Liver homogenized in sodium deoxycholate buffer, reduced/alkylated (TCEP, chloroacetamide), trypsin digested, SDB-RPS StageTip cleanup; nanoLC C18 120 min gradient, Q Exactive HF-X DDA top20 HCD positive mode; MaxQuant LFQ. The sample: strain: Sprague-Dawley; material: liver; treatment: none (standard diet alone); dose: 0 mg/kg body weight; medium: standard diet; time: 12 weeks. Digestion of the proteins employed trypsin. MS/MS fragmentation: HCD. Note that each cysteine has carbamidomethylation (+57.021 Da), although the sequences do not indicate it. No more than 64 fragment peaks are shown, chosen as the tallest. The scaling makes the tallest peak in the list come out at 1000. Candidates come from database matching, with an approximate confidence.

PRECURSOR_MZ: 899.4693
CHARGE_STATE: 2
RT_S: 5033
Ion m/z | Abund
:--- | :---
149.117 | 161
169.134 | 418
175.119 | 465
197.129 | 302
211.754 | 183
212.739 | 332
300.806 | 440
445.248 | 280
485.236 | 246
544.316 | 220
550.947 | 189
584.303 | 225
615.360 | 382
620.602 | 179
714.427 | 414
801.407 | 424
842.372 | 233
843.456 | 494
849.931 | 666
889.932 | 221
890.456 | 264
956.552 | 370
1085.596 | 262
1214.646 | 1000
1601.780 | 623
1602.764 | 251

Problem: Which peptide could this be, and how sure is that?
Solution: VPN[+0.9840]SGKEEIEVAVQAAR (0.85)

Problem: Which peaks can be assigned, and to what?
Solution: 169.134 (a2+) | 175.119 (y1+) | 197.129 (b2+) | 445.248 (y4+) | 485.236 (internal PN[+0.9840]SGK) | 544.316 (y5+) | 584.303 (b6+) | 615.360 (y6+) | 714.427 (y7+) | 801.407 (y15++) | 843.456 (y8+) | 849.931 (y16++) | 890.456 (precursor-H2O++) | 956.552 (y9+) | 1085.596 (y10+) | 1214.646 (y11+)